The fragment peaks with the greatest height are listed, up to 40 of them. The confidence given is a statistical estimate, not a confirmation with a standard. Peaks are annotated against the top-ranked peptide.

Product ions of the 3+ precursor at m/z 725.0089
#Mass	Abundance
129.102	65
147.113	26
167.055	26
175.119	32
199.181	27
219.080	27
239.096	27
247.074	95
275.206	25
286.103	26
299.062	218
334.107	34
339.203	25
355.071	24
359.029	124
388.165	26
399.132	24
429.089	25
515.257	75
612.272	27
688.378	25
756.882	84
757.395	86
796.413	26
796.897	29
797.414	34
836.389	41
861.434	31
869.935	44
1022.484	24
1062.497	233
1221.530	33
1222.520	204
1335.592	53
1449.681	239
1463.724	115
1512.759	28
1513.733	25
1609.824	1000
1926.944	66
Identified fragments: 129.102 -> y1-H2O | 147.113 -> y1 | 219.080 -> a2 | 247.074 -> b2 | 275.206 -> y2 | 334.107 -> b3 | 756.882 -> y12 2+ | 796.413 -> y13-H2O 2+ | 796.897 -> y13-NH3 2+ | 861.434 -> y14-NH3 2+ | 869.935 -> y14 2+ | 1512.759 -> y12 | 1609.824 -> y13 | 1926.944 -> y16
Peptide: MDSTEPPYSESRFEEIKK [highly likely]
Elemental formula: C94H145N23O34S; Cleavages seen: 7 of 17

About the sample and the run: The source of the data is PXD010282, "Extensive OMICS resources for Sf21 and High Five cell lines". The study's record names Spodoptera frugiperda and Trichoplusia ni. Sample conditions: strain: High Five; material: cells; extract: tryptic peptides, high pH reversed-phase prefractionated; method: MaxQuant Andromeda peak list, HCD FTMS. Proteins were subjected to digestion with trypsin. Where isotope peaks gave a fragment's charge, it was converted to its singly charged m/z.